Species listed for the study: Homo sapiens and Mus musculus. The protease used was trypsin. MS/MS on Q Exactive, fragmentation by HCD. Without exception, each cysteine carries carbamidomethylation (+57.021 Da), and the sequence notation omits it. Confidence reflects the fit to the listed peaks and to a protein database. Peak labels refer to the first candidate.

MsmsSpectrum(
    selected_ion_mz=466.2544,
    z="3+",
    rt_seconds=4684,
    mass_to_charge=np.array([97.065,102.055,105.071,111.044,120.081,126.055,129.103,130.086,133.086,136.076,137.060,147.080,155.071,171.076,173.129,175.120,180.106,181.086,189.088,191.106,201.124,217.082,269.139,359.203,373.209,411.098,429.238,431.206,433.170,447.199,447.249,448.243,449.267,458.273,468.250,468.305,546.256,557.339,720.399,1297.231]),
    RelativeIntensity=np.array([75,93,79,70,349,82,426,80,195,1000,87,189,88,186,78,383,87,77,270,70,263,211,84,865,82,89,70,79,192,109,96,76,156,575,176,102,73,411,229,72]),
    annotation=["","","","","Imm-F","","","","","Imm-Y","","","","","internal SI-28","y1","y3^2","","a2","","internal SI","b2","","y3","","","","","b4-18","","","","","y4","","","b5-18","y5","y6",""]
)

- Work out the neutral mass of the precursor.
  1395.741 Da, which is the difference m/z − 1.00728 multiplied by 3.

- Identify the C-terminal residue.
  The residue is arginine (R).

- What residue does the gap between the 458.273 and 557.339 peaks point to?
  Here the gap is 99.066, a match for valine (V) with its residue mass of 99.068.

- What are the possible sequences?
  TDFSILYVVPSR (high, 99%)

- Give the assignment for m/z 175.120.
  It is y1 at m/z 175.120: the last residue (R), charge 1+.